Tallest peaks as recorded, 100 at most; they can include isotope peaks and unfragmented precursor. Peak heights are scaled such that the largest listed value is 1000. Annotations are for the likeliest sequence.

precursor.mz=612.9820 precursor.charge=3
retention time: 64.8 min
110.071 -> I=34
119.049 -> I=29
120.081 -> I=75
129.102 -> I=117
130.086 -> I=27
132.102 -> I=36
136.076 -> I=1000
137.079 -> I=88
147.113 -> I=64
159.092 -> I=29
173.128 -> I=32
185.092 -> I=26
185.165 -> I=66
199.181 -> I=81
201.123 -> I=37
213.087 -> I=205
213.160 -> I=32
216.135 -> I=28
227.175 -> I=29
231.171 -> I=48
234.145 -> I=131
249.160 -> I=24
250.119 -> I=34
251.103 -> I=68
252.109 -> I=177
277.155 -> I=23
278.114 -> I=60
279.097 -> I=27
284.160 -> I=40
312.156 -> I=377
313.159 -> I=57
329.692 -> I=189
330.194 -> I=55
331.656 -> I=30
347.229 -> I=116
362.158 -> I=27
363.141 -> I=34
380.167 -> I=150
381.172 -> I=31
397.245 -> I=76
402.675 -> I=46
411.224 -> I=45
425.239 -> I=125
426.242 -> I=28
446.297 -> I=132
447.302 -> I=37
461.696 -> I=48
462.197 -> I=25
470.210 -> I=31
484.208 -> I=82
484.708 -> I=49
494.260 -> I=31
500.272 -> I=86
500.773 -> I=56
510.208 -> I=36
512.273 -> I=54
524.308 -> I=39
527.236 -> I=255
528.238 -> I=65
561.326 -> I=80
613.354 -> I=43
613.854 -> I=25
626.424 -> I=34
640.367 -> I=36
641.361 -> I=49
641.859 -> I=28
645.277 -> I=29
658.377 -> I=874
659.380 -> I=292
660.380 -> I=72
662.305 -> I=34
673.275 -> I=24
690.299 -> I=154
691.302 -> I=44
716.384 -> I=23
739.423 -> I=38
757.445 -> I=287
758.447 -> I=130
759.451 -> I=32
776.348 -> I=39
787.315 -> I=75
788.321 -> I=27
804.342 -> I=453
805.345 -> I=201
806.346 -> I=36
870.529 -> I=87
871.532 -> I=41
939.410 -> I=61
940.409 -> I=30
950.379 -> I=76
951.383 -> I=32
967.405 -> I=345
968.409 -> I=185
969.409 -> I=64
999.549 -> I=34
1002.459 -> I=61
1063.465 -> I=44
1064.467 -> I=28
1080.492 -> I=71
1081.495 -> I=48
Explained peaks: imm H (110.071); imm F (120.081); y1-H2O (129.102); y1-NH3 (130.086); imm Y (136.076); imm Y 13C (137.079); y1 (147.113); internal LS-CO (173.128); internal PD-CO (185.092); internal LV-CO (185.165); internal LS (201.123); internal PD (213.087); internal LV (213.160); y2-H2O (216.135); y2 (234.145); internal YL-CO (249.160); internal YN-CO (250.119); b2 (252.109); internal YL (277.155); internal YN (278.114); internal VPD (312.156); internal VPD 13C (313.159); y6^2 (329.692); y6^2 13C (330.194); y3 (347.229); b3-H2O (362.158); b3-NH3 (363.141); b3 (380.167); b3 13C (381.172); b6^2 (402.675); internal VPDV (411.224); internal LVPD (425.239); internal LVPD 13C (426.242); y4 (446.297); y4 13C (447.302); b7^2 (484.208); b7^2 13C (484.708); b4-NH3 (510.208); internal PDVLS (512.273); b4 (527.236); b4 13C (528.238); y5 (561.326); y6-H2O (640.367); y6 (658.377); y6 13C (659.380); y6 13C2 (660.380); a5 (662.305); b5-NH3 (673.275); b5 (690.299); b5 13C (691.302); y7 (757.445); y7 13C (758.447); y7 13C2 (759.451); a6 (776.348); b6-NH3 (787.315); b6-NH3 13C (788.321); b6 (804.342); b6 13C (805.345); b6 13C2 (806.346); y8 (870.529); y8 13C (871.532); a7 (939.410); a7 13C (940.409); b7-NH3 (950.379); b7-NH3 13C (951.383); b7 (967.405); b7 13C (968.409); b7 13C2 (969.409); b8-NH3 (1063.465); b8-NH3 13C (1064.467); b8 (1080.492); b8 13C (1081.495)
Likeliest peptide: NHQFYNYLVPDVLSK
Certainty: confident, 99%
Modified residues: none
Molecular formula: C86H125N21O24
Calculated monoisotopic mass: 1835.9206 Da
Mass error: +1.9 ppm
Bond coverage: 13 of 14

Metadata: The digestion used trypsin. Recorded with HCD fragmentation (instrument: Orbitrap Exploris 480).